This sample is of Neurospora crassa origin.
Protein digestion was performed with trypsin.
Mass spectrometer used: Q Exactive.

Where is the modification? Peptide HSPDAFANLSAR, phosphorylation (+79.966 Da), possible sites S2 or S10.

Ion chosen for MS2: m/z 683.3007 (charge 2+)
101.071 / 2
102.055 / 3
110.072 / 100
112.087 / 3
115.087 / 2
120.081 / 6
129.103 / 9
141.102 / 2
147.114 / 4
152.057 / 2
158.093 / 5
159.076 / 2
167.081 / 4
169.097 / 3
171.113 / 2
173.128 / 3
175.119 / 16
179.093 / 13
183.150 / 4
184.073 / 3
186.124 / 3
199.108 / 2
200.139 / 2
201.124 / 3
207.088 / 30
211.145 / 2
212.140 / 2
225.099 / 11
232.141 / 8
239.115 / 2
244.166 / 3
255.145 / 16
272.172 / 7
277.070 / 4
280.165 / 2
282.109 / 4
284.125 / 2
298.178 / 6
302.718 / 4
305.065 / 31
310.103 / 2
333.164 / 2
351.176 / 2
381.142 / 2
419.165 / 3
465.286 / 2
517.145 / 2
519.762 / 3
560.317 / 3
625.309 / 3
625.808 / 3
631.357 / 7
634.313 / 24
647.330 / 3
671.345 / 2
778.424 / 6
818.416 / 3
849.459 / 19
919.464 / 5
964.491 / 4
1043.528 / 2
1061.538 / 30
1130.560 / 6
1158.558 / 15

S2 is the modified position, so the peptide reads HS(ph)PDAFANLSAR. Agreement with b2 at 305.065, y8 at 849.459 and y10 at 1061.538 is found for S2 but not for S10.

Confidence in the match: 0.99
Fragment assignments: 175.119 -> y1 +R; 560.317 -> y5; 631.357 -> y6 +A; 778.424 -> y7 +F; 849.459 -> y8 +A; 964.491 -> y9 +D; 1061.538 -> y10 +P; 305.065 -> b2 +HS(ph); 517.145 -> b4 +PD; 158.093 -> y1-NH3; 1043.528 -> y10-H2O; 1130.560 -> y11-H3PO4; 207.088 -> b2-H3PO4; 419.165 -> b4-H3PO4; 277.070 -> a2; 634.313 -> precursor-H3PO4^2; 159.076 -> internal-SA; 173.128 -> internal-LS-CO; 201.124 -> internal-LS; 284.125 -> internal-PDA; 110.072 -> imm. H; 112.087 -> imm. R-NH3; 120.081 -> imm. F